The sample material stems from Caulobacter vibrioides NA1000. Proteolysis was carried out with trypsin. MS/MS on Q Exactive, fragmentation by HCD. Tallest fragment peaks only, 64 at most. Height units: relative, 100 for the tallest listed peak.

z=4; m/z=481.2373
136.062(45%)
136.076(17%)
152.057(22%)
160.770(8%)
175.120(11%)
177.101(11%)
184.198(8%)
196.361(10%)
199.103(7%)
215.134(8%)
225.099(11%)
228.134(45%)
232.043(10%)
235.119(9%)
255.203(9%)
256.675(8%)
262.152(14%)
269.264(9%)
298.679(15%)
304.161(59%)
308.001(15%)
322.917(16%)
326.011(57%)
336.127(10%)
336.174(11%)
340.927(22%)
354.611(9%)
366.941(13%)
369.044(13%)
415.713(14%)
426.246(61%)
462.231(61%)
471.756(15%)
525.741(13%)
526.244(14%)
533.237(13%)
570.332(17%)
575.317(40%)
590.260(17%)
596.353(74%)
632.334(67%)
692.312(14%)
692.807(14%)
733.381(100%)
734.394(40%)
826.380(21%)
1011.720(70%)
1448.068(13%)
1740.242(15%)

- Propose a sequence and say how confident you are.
  TRPALGFESHGVHNDER
Probability correct: 0.99

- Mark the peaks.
  y1 175.120 | b6++ 298.679 | y2 304.161 | b4 426.246 | y9++ 525.741 | y9++ isotope 526.244 | y4 533.237 | y10++ 590.260 | b6 596.353 | y12++ 692.312 | y7 826.380

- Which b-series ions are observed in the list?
  b4 and b6.